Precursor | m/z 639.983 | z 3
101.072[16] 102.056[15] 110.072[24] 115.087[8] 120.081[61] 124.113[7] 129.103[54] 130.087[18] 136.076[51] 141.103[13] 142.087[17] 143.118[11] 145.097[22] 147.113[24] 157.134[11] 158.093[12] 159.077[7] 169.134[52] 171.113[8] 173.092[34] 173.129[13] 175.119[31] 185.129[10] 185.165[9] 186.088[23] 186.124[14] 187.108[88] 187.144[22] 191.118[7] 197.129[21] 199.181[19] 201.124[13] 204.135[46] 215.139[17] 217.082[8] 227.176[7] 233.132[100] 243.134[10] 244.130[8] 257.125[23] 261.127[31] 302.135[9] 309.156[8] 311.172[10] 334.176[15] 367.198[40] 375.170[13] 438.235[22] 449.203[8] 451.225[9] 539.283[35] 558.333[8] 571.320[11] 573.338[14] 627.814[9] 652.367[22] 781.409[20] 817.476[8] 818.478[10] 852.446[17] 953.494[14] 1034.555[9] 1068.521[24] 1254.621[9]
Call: M(+15.99)LNAAFK(+58.01)DTAEITAYGK
Confidence: 75%
Alternative assignments: another sequence or form, probability 25%
Neutral mass: 1916.927 Da
Peak annotations:
immonium E 102.06
immonium F 120.08
y1-18 129.10
y1-17 130.09
immonium Y 136.08
internal-TA-28 145.10
y1 147.11
internal-NA-28 158.09
internal-TA 173.09
internal-NA 186.09
y2-18 186.12
y2-17 187.11
internal-IT-28 187.14
b2-64 197.13
y2 204.14
internal-IT 215.14
internal-DT 217.08
a2 233.13
internal-EI 243.13
internal-NAA 257.13
b2 261.13
internal-K(+58.01)D 302.14
b3-64 311.17
internal-FK(+58.01) 334.18
y3 367.20
b3 375.17
y4 438.24
internal-FK(+58.01)D 449.20
y5 539.28
y11^2+ 627.81
y6 652.37
y7 781.41
y8 852.45
y9 953.49
y10 1068.52
y11 1254.62

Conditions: Experimental condition: material: painting ground layer (canvas). The proteins were cleaved with trypsin. Tandem mass spectra were obtained on Q Exactive HF by means of HCD fragmentation.